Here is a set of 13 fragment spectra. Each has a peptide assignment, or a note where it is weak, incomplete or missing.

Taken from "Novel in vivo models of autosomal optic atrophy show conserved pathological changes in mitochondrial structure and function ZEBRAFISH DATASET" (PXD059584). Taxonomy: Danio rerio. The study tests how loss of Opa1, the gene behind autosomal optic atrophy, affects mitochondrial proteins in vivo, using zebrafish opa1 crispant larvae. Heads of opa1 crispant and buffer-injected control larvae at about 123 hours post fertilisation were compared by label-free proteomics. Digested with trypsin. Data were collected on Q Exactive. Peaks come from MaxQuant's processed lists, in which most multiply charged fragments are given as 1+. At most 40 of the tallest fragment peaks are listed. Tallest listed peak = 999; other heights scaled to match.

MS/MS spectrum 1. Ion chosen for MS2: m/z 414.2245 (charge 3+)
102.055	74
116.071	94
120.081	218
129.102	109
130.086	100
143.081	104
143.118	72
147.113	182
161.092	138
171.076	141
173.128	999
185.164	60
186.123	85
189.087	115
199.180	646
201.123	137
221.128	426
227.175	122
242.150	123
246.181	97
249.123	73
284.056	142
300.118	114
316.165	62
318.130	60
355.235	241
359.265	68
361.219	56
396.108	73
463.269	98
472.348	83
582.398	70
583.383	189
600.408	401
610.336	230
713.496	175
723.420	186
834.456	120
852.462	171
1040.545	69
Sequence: SLSTEIFK(+57.02)MK (very low, 35%); alternatively SLSTELFK(+57.02)MK (very low, 35%); alternatively something unlisted (very low, 30%)
Peak assignments for the leading candidate: 147.113 y1; 463.269 y3; 610.336 y4; 723.420 y5; 852.462 y6; 1040.545 y8; 201.123 b2; 129.102 y1-H2O; 130.086 y1-NH3; 834.456 y6-H2O; 173.128 a2; 300.118 int STE-H2O; 318.130 int STE; 102.055 imm(E); 120.081 imm(F)

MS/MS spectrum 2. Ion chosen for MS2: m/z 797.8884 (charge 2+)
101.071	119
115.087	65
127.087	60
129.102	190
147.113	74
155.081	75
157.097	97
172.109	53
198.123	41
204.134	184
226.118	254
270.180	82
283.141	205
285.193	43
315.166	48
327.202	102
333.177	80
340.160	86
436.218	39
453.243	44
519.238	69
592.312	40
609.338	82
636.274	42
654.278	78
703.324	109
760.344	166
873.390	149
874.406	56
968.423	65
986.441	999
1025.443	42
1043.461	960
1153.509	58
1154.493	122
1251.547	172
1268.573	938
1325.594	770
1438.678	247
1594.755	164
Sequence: GVLGPQGP(+15.99)P(+15.99)GPSGEEGK (fairly high, 90%)
Precursor mass error: -0.8 ppm; Explained intensity: 92%; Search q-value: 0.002; Species: Danio rerio
Peak assignments: 147.113 y1; 204.134 y2; 333.177 y3; 519.238 y5; 703.324 y7; 760.344 y8; 873.390 y9; 986.441 y10; 1043.461 y11; 1268.573 y13; 1325.594 y14; 1438.678 y15; 157.097 b2; 270.180 b3; 327.202 b4; 609.338 b7; 315.166 y3-H2O; 968.423 y10-H2O; 1025.443 y11-H2O; 1153.509 y12-H2O; 1154.493 y12-NH3; 1251.547 y13-NH3; 592.312 b7-NH3; 129.102 a2; 127.087 int GP-CO; 155.081 int GP; 198.123 int PQ-CO; 226.118 int PQ; 283.141 int GPQ; 340.160 int GPQG; 101.071 imm(Q)

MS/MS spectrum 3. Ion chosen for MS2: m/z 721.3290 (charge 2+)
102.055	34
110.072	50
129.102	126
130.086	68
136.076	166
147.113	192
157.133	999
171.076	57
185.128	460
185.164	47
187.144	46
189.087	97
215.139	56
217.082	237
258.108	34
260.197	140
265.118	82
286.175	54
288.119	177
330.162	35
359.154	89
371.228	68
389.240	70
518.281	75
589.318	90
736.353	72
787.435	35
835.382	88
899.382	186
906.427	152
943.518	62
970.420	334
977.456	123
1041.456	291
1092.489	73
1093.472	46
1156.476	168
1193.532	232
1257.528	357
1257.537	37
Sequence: AITDAAM(+31.99)M(+15.99)AEELK (fairly high, 90%)
Precursor mass error: -2.9 ppm; Explained intensity: 84%; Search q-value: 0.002
Peak assignments: 147.113 y1; 260.197 y2; 389.240 y3; 518.281 y4; 589.318 y5; 736.353 y6; 899.382 y7; 970.420 y8; 1041.456 y9; 1156.476 y10; 1257.537 y11; 185.128 b2; 286.175 b3; 129.102 y1-H2O; 130.086 y1-NH3; 371.228 y3-H2O; 835.382 y7-CH4SO; 906.427 y8-CH4SO; 977.456 y9-CH4SO; 1092.489 y10-CH4SO; 1193.532 y11-CH4SO; 157.133 a2; 187.144 int IT-CO; 189.087 int TD-CO; 215.139 int IT; 217.082 int TD; 258.108 int DAA; 288.119 int TDA; 359.154 int TDAA; 102.055 imm(E)

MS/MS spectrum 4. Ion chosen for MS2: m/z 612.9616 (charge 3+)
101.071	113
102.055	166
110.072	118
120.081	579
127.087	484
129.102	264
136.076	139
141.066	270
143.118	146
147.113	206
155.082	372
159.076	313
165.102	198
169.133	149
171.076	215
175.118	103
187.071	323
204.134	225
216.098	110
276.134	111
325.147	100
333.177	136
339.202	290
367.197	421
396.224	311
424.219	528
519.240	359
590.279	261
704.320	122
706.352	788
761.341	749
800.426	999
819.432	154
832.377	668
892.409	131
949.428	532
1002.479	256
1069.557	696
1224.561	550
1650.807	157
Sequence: GEP(+15.99)GPVGPQGLAGNAGEEGK (low, 60%); alternatively GEPGPVGP(+15.99)QGLAGNAGEEGK (very low, 5%); alternatively something unlisted (very low, 35%)
Peak assignments for the leading candidate: 147.113 y1; 204.134 y2; 333.177 y3; 519.240 y5; 590.279 y6; 704.320 y7; 761.341 y8; 832.377 y9; 1002.479 y11; 1650.807 y18; 187.071 b2; 892.409 b10; 129.102 y1-H2O; 159.076 a2; 367.197 int P(+15.99)GPV; 396.224 int PQGL; 424.219 int P(+15.99)GPVG; 101.071 imm(Q); 102.055 imm(E)

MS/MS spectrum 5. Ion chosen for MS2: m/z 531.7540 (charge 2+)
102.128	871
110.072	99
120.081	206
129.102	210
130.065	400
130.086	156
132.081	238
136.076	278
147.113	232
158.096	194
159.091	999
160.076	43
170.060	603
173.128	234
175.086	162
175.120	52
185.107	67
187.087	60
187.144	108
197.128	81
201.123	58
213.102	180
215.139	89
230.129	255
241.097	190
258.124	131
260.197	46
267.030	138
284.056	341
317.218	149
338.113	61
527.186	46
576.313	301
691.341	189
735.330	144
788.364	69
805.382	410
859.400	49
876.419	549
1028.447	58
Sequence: WANDGW(+15.99)GLK (medium, 75%); alternatively something unlisted (very low, 25%)
Peak assignments: 147.113 y1; 260.197 y2; 317.218 y3; 576.313 y5; 691.341 y6; 805.382 y7; 876.419 y8; 258.124 b2; 129.102 y1-H2O; 130.086 y1-NH3; 859.400 y8-NH3; 527.186 b5-NH3; 230.129 a2; 159.091 imm(W)

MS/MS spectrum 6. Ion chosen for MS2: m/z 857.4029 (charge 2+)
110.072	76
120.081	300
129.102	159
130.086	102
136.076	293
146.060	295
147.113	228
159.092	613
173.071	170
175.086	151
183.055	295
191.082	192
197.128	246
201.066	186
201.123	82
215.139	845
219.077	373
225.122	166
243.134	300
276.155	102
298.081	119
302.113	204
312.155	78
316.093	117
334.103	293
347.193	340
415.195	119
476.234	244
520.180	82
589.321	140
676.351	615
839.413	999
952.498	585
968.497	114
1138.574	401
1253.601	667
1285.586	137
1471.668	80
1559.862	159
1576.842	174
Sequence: ELW(+31.99)DWLYSLEAEK (fairly high, 90%)
Precursor mass error: -1.2 ppm; Explained intensity: 71%; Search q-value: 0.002; Species: Danio rerio
Peak assignments: 147.113 y1; 276.155 y2; 347.193 y3; 476.234 y4; 589.321 y5; 676.351 y6; 839.413 y7; 952.498 y8; 1138.574 y9; 1253.601 y10; 1471.668 y11; 243.134 b2; 129.102 y1-H2O; 130.086 y1-NH3; 225.122 b2-H2O; 215.139 a2; 201.123 int SL; 302.113 int DW; 334.103 int W(+31.99)D; 415.195 int DWL; 520.180 int W(+31.99)DW; 136.076 imm(Y); 159.092 imm(W)

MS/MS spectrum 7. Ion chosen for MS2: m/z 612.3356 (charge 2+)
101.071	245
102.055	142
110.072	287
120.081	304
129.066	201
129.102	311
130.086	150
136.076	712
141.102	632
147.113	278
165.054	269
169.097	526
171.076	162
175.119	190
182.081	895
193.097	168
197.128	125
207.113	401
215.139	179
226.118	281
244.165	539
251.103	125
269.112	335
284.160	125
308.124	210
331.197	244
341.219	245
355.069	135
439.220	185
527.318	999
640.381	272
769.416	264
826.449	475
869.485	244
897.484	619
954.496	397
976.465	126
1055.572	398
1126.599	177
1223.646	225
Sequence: PAGTADAIPVSPK (high, 99%)
Precursor mass error: +0.7 ppm; Explained intensity: 36%; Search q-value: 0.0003; Species: Danio rerio
Peak assignments: 147.113 y1; 244.165 y2; 331.197 y3; 527.318 y5; 1055.572 y11; 1126.599 y12; 169.097 b2; 226.118 b3; 129.102 y1-H2O; 130.086 y1-NH3; 141.102 a2; 284.160 int PVS

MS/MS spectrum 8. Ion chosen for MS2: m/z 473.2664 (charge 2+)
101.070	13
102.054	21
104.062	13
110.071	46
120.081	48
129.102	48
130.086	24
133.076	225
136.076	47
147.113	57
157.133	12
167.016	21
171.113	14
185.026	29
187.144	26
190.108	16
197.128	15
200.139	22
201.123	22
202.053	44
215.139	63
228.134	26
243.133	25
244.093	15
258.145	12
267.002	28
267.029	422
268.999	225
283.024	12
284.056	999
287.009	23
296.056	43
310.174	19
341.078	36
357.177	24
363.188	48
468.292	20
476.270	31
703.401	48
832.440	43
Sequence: IENILSEK (fairly high, 90%)
Precursor mass error: +0.4 ppm; Explained intensity: 15%; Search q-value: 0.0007
Peak assignments: 147.113 y1; 363.188 y3; 476.270 y4; 703.401 y6; 832.440 y7; 243.133 b2; 357.177 b3; 129.102 y1-H2O; 130.086 y1-NH3; 258.145 y2-H2O; 215.139 a2; 102.054 imm(E)

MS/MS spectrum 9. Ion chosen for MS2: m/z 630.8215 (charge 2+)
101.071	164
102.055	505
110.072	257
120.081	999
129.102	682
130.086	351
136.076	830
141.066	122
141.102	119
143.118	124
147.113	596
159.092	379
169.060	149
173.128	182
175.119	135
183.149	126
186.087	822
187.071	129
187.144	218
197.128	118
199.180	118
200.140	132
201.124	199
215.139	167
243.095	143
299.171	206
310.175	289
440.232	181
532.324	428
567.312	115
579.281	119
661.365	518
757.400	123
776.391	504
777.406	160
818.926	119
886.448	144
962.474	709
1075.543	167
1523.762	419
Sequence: ANLWDEPIRF (high, 99%)
Precursor mass error: -1.1 ppm; Explained intensity: 45%; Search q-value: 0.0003; Species: Danio rerio
Peak assignments: 532.324 y4; 661.365 y5; 776.391 y6; 962.474 y7; 1075.543 y8; 186.087 b2; 299.171 b3; 169.060 b2-NH3; 102.055 imm(E); 120.081 imm(F); 159.092 imm(W)

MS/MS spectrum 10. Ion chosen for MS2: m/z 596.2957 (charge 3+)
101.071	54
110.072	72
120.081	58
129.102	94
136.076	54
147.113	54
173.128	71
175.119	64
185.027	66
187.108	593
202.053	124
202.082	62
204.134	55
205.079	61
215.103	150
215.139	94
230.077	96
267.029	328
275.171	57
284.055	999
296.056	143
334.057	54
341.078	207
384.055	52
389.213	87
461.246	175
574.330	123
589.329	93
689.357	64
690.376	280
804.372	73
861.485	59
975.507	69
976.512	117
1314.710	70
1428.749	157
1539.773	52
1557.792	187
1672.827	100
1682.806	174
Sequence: NDENIRQIN(+0.98)DLSAQR (very low, 30%); alternatively NDENLRQLN(+0.98)DLSAQR (very low, 30%); alternatively NDENLRQIN(+0.98)DLSAQR (very low, 30%)
Peak assignments for the leading candidate: 175.119 y1; 461.246 y4; 574.330 y5; 689.357 y6; 1314.710 y11; 1428.749 y12; 1557.792 y13; 1672.827 y14; 230.077 b2; 1539.773 y13-H2O; 202.082 a2; 101.071 imm(Q)

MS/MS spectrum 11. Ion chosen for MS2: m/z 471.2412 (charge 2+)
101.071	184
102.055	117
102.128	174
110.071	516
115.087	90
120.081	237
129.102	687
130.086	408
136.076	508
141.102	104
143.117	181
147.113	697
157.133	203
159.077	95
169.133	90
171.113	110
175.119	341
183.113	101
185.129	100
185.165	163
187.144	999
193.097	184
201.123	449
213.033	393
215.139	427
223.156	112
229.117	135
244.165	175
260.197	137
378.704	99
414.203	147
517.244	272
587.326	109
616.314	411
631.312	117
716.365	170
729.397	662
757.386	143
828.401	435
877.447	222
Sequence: LDPVC(+57.02)P(+15.99)PK (medium, 70%); alternatively something unlisted (very low, 30%)
Peak assignments: 147.113 y1; 244.165 y2; 517.244 y4; 616.314 y5; 828.401 y7; 229.117 b2; 129.102 y1-H2O; 130.086 y1-NH3; 201.123 a2

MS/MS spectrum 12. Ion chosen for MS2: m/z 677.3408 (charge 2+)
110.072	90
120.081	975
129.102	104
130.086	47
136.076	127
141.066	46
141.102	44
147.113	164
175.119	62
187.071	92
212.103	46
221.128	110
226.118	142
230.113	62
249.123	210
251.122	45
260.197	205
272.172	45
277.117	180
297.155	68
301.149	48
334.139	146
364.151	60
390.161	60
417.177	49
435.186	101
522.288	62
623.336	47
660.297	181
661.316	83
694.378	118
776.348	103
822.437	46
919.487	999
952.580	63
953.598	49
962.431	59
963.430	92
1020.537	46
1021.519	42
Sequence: ADFTPQATFDIK (high, 99%)
Precursor mass error: +4.3 ppm; Explained intensity: 77%; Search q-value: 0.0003; Species: Danio rerio
Peak assignments: 147.113 y1; 260.197 y2; 522.288 y4; 623.336 y5; 694.378 y6; 822.437 y7; 919.487 y8; 1020.537 y9; 187.071 b2; 334.139 b3; 435.186 b4; 660.297 b6; 129.102 y1-H2O; 130.086 y1-NH3; 417.177 b4-H2O; 962.431 b9-NH3; 221.128 int FT-CO; 226.118 int PQ; 249.123 int FT; 297.155 int PQA; 301.149 int QAT; 364.151 int DFT; 120.081 imm(F)

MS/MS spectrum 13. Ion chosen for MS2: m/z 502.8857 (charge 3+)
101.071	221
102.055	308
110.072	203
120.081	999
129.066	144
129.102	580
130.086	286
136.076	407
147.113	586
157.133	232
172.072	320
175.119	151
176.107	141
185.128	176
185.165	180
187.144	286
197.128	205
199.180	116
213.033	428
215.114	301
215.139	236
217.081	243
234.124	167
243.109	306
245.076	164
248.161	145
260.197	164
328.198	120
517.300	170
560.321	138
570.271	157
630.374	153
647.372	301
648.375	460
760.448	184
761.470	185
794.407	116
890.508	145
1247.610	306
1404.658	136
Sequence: FTEENWEHSNGR at M+1 (low, 50%); alternatively something unlisted (low, 50%)
Peak assignments: 175.119 y1; 570.271 y5; 215.114 y2-NH3; 102.055 imm(E); 110.072 imm(H); 120.081 imm(F)